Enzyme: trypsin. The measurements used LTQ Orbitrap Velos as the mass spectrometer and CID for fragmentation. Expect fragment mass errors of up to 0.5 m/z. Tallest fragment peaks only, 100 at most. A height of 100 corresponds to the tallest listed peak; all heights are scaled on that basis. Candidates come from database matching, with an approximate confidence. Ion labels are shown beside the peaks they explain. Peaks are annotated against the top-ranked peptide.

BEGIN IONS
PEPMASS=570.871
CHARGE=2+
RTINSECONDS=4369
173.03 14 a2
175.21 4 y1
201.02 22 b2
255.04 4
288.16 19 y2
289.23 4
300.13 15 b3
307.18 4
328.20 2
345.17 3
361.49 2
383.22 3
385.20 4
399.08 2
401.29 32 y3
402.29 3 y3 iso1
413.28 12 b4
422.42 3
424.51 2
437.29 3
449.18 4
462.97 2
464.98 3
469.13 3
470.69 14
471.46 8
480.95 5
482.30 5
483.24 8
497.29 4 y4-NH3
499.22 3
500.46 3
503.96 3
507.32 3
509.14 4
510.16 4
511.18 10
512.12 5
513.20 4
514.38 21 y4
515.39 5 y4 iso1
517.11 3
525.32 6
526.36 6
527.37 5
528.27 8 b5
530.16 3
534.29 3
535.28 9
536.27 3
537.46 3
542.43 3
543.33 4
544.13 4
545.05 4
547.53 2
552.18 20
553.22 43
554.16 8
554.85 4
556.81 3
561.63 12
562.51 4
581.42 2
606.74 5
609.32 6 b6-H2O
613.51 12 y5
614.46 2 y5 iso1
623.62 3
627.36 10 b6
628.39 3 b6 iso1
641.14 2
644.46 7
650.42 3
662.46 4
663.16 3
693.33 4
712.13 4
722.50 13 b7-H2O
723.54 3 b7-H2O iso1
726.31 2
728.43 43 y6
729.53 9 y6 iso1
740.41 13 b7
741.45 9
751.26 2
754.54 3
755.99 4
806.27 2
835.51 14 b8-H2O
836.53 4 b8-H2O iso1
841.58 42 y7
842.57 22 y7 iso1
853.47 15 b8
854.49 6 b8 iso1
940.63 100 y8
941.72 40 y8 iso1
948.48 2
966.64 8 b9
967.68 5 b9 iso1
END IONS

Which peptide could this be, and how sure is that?
TVVLDVLLLR (firm, 99%)

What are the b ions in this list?
b2, b3, b4, b5, b6, b7, b8 and b9.

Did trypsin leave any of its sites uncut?
There are none.

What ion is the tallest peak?
m/z 940.63 is due to y8, that is, the last 8 residues (VLDVLLLR), charge 1+.